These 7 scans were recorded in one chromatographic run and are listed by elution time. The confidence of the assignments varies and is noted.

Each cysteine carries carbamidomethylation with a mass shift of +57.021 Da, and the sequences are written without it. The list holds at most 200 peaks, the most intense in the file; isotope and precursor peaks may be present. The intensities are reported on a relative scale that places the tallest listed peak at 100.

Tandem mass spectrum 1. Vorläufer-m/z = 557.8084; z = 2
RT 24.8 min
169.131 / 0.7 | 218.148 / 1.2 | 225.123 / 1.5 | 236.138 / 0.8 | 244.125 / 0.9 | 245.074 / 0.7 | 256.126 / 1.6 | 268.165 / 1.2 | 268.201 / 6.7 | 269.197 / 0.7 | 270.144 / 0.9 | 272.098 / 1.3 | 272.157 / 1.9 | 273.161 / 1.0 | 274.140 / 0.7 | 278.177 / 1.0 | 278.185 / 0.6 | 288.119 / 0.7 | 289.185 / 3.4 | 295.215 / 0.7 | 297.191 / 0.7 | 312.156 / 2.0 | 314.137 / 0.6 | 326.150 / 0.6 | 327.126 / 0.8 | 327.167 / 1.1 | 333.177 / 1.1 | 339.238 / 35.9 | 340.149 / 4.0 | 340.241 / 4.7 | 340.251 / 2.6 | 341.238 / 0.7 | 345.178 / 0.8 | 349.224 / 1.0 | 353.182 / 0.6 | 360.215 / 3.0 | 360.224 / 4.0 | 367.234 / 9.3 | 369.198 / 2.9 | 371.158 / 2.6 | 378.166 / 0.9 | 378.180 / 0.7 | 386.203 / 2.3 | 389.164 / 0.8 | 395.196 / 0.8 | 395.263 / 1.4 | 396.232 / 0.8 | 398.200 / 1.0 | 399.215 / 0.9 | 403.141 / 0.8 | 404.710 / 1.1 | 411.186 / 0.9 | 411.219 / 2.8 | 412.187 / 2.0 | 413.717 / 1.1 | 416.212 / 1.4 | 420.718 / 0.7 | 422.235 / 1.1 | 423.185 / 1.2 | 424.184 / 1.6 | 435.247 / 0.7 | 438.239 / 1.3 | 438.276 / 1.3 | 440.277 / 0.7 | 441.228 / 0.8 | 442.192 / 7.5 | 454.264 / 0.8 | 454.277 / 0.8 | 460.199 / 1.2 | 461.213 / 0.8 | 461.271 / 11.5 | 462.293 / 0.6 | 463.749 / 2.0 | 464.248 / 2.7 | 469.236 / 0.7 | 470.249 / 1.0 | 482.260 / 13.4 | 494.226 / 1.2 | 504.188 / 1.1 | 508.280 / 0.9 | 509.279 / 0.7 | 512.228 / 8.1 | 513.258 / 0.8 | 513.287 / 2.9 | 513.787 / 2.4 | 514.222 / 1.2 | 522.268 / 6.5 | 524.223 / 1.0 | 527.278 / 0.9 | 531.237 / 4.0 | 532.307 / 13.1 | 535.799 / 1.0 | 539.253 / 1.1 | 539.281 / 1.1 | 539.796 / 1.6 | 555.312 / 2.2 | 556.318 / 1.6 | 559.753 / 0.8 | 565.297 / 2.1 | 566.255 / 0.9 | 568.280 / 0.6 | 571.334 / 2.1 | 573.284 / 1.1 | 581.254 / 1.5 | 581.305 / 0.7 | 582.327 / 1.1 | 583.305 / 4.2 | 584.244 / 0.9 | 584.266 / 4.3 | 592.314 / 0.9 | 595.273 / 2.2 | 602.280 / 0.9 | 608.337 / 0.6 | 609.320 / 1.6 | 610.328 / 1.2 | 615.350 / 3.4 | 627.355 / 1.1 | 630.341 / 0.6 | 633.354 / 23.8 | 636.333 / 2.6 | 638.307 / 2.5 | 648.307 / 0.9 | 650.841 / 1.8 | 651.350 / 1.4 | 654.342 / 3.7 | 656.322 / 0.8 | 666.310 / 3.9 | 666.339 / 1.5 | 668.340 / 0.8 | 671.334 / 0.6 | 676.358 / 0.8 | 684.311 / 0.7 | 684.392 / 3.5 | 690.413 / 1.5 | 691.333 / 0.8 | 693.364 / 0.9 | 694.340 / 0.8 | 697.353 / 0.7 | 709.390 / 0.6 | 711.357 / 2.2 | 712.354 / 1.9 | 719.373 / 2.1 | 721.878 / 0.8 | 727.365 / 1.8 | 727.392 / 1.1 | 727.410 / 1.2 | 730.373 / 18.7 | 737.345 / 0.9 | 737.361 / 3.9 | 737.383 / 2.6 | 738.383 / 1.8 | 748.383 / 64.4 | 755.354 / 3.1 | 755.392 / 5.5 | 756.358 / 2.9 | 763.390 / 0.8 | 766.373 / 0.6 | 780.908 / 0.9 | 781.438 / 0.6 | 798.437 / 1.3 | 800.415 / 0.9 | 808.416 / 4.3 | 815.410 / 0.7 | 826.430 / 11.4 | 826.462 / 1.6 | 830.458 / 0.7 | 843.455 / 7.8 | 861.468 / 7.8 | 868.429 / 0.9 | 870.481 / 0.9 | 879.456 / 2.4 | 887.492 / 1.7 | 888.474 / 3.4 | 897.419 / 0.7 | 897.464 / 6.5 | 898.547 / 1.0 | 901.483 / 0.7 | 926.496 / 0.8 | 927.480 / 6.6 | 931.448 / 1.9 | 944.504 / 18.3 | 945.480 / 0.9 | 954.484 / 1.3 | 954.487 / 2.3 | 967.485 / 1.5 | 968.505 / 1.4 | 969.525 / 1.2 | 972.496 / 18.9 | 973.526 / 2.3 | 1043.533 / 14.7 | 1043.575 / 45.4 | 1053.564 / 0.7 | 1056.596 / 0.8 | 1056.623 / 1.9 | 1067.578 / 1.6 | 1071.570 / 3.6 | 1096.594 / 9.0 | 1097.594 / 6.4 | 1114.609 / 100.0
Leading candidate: AVT[Dehydrated]LDTATAAAK
Confidence: fairly high
Could also be: none in contention
Peak labels: 218.148 -> y2, 236.138 -> b3-H2O, 272.157 -> y3-NH3, 274.140 -> TAT internal, 288.119 -> DTA internal, 289.185 -> y3, 312.156 -> T[Dehydrated]LD internal, 339.238 -> a4, 340.241 -> a4 13C, 345.178 -> TATA internal, 349.224 -> b4-H2O, 360.224 -> y4, 367.234 -> b4, 389.164 -> DTAT internal, 422.235 -> y9-H2O 2+, 454.264 -> a5, 461.271 -> y5, 463.749 -> y10-H2O 2+, 464.248 -> b5-H2O, 482.260 -> b5, 513.287 -> y11-H2O 2+, 513.787 -> y11-H2O 2+ 13C, 532.307 -> y6, 555.312 -> a6, 556.318 -> a6 13C, 565.297 -> b6-H2O, 583.305 -> b6, 615.350 -> y7-H2O, 633.354 -> y7, 636.333 -> b7-H2O, 654.342 -> b7, 730.373 -> y8-H2O, 737.383 -> b8-H2O, 738.383 -> b8-H2O 13C, 748.383 -> y8, 755.392 -> b8, 798.437 -> a9, 808.416 -> b9-H2O, 826.430 -> b9, 843.455 -> y9-H2O, 861.468 -> y9, 879.456 -> b10-H2O, 897.464 -> b10, 926.496 -> y10-H2O, 927.480 -> y10-NH3, 944.504 -> y10, 968.505 -> b11, 1043.575 -> y11, 1114.609 -> precursor

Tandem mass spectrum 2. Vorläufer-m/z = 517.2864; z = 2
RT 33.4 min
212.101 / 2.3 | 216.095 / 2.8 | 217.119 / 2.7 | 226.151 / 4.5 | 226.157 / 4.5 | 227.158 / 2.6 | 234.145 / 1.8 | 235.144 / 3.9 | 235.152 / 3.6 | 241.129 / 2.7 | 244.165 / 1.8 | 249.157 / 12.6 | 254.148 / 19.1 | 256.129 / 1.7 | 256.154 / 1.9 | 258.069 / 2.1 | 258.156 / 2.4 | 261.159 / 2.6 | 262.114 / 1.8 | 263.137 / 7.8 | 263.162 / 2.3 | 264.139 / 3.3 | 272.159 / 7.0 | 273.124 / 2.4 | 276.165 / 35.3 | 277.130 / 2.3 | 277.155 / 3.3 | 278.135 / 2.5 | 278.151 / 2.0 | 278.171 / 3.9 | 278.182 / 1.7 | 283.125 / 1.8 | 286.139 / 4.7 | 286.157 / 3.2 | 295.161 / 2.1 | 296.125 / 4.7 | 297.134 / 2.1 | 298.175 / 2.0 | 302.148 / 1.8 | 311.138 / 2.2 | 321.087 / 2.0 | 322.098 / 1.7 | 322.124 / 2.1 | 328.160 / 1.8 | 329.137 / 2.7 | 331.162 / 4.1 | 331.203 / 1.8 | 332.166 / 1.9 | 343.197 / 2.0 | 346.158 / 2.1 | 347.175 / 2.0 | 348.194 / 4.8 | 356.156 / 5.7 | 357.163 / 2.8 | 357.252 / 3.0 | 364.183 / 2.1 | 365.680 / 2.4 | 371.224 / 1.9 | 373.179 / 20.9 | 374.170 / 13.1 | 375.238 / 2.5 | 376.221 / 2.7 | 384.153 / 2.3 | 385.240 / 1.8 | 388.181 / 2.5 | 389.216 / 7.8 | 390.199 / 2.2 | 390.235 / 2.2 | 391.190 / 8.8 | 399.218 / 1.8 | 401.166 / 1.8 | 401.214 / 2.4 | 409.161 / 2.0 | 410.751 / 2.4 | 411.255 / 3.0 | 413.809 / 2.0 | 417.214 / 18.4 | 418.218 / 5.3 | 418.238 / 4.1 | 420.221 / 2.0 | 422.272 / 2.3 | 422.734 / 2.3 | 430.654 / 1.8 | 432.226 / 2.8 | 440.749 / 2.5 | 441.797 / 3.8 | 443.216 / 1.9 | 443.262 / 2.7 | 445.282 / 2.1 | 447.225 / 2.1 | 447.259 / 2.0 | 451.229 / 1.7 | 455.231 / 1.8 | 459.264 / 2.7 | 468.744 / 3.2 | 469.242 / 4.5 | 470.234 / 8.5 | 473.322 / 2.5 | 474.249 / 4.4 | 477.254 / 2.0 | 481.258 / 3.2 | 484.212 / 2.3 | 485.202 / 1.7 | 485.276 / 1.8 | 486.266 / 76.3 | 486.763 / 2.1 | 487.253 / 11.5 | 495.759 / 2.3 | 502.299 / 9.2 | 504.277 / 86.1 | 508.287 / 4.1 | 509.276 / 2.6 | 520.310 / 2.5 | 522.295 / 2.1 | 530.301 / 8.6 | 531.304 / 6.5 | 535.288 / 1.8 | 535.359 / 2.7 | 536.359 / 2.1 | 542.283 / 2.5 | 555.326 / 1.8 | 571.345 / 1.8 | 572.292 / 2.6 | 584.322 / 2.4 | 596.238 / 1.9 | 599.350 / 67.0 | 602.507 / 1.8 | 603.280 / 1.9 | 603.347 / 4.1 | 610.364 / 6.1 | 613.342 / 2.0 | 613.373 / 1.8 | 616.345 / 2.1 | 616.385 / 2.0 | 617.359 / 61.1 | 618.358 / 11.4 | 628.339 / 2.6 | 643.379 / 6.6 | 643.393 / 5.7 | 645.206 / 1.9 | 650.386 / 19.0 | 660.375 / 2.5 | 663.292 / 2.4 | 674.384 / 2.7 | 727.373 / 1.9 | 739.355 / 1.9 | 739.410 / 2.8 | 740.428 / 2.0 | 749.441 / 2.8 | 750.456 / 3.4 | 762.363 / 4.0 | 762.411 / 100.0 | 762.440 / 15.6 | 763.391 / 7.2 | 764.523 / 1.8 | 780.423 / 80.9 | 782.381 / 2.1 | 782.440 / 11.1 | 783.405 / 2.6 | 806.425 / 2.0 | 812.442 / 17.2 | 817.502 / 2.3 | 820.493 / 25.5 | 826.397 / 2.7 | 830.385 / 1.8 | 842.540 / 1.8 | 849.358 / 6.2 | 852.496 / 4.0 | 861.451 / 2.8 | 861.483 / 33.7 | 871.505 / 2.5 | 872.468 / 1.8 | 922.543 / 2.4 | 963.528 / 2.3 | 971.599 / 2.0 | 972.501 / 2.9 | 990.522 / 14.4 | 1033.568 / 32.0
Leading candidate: ATVYILD[Dehydrated]TR
Confidence: very low
Could also be: AT[Dehydrated]VYILDTR, very low; ATVYILDT[Dehydrated]R, very low
The peaks do not settle the modification site.
Peak labels (top candidate): 244.165 -> a3, 254.148 -> b3-H2O, 258.156 -> y2-H2O, 272.159 -> b3, 276.165 -> y2, 356.156 -> y3-NH3, 357.163 -> y3-NH3 13C, 364.183 -> TVY internal, 373.179 -> y3, 376.221 -> VYI internal, 390.235 -> YIL internal, 417.214 -> b4-H2O, 418.218 -> b4-H2O 13C, 422.734 -> y7-NH3 2+, 469.242 -> y4-NH3, 486.266 -> y4, 487.253 -> YILD[Dehydrated] internal, 508.287 -> precursor-H2O 2+, 530.301 -> b5-H2O, 599.350 -> y5, 643.379 -> b6-H2O, 762.411 -> y6, 861.483 -> y7, 1033.568 -> precursor

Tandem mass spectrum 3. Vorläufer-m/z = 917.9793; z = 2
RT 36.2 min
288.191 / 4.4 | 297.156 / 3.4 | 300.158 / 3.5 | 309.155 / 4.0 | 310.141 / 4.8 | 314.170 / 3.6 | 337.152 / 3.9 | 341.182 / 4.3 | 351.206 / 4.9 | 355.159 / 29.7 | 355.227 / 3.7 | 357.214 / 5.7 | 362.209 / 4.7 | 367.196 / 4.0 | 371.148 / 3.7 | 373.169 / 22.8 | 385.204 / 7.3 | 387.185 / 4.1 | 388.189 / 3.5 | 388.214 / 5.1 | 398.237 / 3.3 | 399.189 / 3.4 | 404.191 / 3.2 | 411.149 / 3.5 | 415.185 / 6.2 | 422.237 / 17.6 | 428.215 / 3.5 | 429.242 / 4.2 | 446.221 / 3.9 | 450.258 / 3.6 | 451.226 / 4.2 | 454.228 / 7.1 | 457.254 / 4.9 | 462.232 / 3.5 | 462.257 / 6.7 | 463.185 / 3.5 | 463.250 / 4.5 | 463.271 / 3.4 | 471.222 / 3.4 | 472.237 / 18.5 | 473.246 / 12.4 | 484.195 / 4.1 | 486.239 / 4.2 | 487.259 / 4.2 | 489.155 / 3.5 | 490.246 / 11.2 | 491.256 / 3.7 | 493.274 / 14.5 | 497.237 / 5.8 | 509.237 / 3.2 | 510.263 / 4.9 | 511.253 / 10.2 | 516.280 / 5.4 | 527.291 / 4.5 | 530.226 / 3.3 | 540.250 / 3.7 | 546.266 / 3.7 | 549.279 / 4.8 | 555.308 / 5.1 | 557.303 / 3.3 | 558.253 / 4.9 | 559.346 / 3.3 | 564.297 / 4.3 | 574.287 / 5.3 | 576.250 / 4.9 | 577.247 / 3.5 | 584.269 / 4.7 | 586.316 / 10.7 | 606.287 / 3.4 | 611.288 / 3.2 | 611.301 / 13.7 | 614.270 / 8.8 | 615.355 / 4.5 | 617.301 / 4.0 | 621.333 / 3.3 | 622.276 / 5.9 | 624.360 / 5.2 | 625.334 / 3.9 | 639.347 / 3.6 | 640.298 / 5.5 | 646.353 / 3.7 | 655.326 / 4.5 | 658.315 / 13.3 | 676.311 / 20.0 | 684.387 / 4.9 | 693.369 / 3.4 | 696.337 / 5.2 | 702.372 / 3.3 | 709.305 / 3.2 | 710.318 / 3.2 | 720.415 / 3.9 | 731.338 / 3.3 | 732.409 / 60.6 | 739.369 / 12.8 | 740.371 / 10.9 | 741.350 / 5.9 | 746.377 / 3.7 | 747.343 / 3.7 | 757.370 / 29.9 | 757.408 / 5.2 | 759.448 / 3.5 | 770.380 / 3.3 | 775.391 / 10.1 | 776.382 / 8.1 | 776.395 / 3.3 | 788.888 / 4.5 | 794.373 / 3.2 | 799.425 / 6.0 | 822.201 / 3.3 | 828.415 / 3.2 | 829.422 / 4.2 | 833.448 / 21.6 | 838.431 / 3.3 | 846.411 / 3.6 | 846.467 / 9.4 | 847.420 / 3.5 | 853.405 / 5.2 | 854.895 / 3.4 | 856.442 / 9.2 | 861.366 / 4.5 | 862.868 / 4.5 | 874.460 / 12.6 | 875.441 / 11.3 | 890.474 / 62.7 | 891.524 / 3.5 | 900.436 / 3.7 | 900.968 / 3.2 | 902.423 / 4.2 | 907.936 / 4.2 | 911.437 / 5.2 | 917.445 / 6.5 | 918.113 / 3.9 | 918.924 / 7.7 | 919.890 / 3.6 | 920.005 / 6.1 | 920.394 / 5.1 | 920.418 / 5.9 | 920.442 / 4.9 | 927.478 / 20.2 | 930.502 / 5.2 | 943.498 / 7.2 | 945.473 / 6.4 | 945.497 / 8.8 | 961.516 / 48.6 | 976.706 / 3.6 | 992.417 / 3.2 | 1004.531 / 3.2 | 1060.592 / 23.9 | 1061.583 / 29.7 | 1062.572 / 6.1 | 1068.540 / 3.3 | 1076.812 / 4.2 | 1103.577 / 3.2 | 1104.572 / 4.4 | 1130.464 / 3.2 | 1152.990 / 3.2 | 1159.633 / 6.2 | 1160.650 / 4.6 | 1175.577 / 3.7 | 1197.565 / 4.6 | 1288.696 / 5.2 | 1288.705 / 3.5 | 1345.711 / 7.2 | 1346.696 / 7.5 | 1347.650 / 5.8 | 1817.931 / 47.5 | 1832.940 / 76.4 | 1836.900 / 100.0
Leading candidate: TSTTVGEVVAGTPAAAAGFK
Confidence: high
Could also be: none in contention
Peak labels: 341.182 -> TPAA internal, 351.206 -> y3, 373.169 -> b4-H2O, 422.237 -> y4, 462.257 -> a5, 472.237 -> b5-H2O, 490.246 -> b5, 493.274 -> y5, 658.315 -> b7-H2O, 676.311 -> b7, 732.409 -> y8, 757.370 -> b8-H2O, 775.391 -> b8, 776.395 -> b8 13C, 833.448 -> y9, 856.442 -> b9-H2O, 874.460 -> b9, 890.474 -> y10, 927.478 -> b10-H2O, 943.498 -> y11-H2O, 945.497 -> b10, 961.516 -> y11, 1060.592 -> y12, 1103.577 -> b12, 1159.633 -> y13, 1288.696 -> y14, 1345.711 -> y15

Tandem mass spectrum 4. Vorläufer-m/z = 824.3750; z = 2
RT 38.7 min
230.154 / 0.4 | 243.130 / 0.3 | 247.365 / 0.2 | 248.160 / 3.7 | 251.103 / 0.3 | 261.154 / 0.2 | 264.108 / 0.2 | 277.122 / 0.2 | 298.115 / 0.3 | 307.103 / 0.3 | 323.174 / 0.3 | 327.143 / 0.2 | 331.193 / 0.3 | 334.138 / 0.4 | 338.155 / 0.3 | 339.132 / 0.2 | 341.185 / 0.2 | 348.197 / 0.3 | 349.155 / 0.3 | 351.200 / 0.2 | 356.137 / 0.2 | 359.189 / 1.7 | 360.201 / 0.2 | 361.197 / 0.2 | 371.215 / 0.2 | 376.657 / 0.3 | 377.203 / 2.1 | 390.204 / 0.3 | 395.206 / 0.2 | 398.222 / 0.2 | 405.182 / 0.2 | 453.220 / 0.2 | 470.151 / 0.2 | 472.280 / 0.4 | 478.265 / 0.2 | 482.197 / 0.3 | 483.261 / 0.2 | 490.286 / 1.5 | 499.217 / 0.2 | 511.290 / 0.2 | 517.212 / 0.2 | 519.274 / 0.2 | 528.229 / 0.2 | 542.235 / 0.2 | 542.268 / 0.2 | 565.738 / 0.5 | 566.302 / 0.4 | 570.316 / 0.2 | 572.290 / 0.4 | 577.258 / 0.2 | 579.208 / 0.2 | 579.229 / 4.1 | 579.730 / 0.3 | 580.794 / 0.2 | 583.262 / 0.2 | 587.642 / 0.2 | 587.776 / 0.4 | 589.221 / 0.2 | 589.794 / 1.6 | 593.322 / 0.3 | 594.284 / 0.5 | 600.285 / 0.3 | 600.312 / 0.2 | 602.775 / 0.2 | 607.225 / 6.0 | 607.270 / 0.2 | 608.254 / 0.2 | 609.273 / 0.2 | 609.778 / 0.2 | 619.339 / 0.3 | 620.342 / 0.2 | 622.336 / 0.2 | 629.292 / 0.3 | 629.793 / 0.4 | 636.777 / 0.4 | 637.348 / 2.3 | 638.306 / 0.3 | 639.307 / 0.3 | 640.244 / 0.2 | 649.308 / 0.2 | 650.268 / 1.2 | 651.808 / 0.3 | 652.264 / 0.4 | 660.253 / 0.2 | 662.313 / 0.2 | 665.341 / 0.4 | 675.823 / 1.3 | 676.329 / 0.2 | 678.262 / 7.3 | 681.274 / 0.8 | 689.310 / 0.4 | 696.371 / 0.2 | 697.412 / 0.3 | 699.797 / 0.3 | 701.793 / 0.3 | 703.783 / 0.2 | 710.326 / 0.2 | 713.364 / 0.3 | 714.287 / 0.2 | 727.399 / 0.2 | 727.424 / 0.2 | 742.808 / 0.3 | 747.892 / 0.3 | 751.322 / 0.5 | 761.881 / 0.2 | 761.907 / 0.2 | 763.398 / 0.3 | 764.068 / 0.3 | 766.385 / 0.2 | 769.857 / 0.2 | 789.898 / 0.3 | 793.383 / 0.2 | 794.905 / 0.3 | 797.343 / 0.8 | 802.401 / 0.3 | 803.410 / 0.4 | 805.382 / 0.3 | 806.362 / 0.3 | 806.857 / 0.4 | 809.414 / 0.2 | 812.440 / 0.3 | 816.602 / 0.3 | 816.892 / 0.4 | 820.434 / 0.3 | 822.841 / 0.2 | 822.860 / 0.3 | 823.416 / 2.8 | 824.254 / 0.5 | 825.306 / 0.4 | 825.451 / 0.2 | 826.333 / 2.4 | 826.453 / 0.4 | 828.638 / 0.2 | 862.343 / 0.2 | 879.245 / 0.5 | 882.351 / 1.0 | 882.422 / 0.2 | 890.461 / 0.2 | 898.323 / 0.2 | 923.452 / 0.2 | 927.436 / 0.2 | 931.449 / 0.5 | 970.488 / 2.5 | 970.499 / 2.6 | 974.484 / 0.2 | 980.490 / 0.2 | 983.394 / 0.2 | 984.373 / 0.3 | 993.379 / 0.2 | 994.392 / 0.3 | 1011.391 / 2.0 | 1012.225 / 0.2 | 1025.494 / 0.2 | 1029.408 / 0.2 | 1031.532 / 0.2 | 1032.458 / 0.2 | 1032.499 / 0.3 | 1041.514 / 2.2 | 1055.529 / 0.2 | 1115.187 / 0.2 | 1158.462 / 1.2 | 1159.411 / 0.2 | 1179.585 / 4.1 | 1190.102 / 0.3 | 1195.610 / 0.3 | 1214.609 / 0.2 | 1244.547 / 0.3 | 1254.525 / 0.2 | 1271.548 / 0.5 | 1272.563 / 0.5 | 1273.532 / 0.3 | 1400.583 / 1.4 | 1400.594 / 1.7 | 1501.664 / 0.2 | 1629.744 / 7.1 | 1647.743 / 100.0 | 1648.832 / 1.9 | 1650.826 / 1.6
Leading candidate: [Glu->pyro-Glu]-EWGDHAFGEFLETK
Confidence: medium
Could also be: none in contention
Peak labels: 248.160 -> y2, 298.115 -> b2, 327.143 -> a3, 334.138 -> FGE internal, 359.189 -> y3-H2O, 377.203 -> y3, 390.204 -> EFL internal, 472.280 -> y4-H2O, 490.286 -> y4, 579.229 -> a5, 580.794 -> y10-H2O 2+, 589.221 -> b5-H2O, 589.794 -> y10 2+, 607.225 -> b5, 619.339 -> y5-H2O, 620.342 -> y5-H2O 13C, 637.348 -> y5, 638.306 -> y11-H2O 2+, 650.268 -> a6, 660.253 -> b6-H2O, 675.823 -> y12 2+, 676.329 -> y12 2+ 13C, 678.262 -> b6, 751.322 -> b13 2+, 882.351 -> b8, 970.488 -> y8, 983.394 -> a9, 993.379 -> b9-H2O, 1011.391 -> b9, 1041.514 -> y9, 1158.462 -> b10, 1271.548 -> b11, 1400.594 -> b12, 1647.743 -> precursor

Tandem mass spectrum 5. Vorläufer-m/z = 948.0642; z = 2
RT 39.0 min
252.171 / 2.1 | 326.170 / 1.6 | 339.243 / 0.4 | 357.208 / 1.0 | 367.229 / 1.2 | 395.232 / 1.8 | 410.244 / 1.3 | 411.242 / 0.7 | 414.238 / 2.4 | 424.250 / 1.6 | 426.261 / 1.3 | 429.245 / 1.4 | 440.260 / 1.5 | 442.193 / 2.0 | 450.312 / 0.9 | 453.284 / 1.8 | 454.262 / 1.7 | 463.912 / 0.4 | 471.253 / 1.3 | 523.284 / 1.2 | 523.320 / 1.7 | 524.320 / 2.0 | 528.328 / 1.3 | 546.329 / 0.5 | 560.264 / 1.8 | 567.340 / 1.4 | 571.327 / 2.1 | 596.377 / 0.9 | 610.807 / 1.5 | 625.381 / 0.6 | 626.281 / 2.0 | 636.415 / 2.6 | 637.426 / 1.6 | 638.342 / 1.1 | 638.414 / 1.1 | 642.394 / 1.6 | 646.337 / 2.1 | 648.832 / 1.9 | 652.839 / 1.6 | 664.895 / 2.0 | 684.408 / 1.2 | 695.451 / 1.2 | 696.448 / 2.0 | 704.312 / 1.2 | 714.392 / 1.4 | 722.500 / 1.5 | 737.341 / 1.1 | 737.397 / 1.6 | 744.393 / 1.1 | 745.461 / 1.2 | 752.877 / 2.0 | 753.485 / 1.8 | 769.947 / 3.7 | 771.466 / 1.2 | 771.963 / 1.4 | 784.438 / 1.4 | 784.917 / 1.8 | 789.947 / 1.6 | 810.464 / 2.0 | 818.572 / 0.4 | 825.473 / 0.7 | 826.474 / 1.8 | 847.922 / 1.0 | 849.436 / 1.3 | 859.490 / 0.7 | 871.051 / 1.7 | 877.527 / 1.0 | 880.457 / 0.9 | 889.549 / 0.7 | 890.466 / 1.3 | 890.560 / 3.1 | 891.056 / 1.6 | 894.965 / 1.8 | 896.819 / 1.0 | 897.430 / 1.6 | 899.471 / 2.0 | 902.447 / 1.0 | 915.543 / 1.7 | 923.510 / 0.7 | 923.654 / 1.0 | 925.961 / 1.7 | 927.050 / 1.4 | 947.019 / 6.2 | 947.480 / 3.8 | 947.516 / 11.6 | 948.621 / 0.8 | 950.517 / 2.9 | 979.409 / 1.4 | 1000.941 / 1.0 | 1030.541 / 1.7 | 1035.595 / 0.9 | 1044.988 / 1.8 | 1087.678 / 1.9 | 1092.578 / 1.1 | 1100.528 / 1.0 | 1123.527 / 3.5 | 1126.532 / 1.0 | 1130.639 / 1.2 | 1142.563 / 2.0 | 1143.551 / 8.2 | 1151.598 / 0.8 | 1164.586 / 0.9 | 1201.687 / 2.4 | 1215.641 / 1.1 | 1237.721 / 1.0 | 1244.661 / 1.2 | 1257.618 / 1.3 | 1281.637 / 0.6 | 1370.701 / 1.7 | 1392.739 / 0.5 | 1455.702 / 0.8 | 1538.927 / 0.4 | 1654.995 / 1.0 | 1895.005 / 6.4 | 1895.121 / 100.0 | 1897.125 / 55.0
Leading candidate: unknown

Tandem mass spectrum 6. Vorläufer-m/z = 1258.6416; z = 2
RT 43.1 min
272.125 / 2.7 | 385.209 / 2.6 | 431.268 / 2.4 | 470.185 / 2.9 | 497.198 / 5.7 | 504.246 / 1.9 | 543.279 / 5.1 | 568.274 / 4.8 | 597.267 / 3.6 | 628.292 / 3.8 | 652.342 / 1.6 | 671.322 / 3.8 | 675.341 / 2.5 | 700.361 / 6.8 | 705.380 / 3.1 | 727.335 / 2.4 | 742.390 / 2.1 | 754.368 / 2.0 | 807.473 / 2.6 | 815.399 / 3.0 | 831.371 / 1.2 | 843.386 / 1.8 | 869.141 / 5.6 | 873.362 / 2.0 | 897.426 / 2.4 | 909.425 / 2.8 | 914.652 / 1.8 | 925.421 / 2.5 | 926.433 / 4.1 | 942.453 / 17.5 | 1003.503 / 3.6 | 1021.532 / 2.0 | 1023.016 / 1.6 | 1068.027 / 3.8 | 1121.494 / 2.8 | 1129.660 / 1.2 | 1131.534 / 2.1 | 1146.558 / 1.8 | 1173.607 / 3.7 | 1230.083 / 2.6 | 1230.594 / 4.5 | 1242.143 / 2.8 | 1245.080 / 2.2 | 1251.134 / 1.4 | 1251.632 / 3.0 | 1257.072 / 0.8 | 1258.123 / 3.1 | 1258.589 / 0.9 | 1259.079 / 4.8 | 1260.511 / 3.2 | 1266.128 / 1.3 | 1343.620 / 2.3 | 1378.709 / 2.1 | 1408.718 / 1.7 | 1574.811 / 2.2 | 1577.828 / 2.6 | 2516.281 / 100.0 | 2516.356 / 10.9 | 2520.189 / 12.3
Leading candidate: GDVLSNIN[Deamidated]GAPVTSVADVTSAVETAK
Confidence: low
Could also be: GDVLSN[Deamidated]INGAPVTSVADVTSAVETAK, very low
The peaks do not settle the modification site.
Peak labels (top candidate): 272.125 -> b3, 385.209 -> b4, 568.274 -> b6-H2O, 705.380 -> y7, 925.421 -> b10-NH3, 942.453 -> b10, 1003.503 -> y10-NH3, 1023.016 -> y21 2+, 1173.607 -> y12-NH3, 1378.709 -> y14, 2516.281 -> precursor

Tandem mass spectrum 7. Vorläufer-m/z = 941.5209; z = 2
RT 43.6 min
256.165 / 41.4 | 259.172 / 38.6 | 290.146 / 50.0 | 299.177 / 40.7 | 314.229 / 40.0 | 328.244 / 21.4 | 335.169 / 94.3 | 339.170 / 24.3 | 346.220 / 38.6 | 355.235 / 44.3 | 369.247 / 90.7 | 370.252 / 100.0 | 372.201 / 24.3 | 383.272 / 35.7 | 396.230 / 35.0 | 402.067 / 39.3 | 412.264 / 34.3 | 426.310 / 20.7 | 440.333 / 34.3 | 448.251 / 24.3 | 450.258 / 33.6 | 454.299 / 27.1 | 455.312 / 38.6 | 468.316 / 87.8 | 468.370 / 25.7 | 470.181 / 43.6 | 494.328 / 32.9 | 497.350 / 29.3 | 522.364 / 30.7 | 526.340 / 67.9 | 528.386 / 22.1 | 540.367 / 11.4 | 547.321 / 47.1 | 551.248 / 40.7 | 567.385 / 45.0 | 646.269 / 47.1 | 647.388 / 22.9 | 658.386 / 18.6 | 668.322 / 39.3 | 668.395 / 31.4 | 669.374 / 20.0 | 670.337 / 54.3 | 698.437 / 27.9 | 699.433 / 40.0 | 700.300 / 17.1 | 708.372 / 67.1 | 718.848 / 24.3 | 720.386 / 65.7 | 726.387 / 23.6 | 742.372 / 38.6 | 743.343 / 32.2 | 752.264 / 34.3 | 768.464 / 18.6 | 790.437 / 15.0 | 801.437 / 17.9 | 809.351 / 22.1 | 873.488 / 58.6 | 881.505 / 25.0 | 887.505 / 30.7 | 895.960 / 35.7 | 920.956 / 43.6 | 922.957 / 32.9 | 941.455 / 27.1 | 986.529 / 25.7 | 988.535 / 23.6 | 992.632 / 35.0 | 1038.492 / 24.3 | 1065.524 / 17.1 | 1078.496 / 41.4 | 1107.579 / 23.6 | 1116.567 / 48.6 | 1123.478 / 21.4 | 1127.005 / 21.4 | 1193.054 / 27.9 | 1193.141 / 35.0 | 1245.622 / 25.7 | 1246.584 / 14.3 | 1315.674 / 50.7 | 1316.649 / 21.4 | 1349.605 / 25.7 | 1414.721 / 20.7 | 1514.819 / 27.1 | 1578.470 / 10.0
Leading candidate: LLAAVVAEEN[Deamidated]PNLVLMGK
Confidence: low
Could also be: LLAAVVAEENPN[Deamidated]LVLMGK, very low
The peaks do not settle the modification site.
Peak labels (top candidate): 335.169 -> y3, 369.247 -> b4, 448.251 -> y4, 468.316 -> b5, 547.321 -> y5, 567.385 -> b6, 986.529 -> y9, 1315.674 -> y12, 1414.721 -> y13

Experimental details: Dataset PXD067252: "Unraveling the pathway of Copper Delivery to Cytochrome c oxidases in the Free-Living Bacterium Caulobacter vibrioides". Sample organism: Caulobacter vibrioides NA1000. Sample details: strain: NA1000; material: whole cells. The enzyme used for digestion was trypsin. Spectrometer: timsTOF Pro.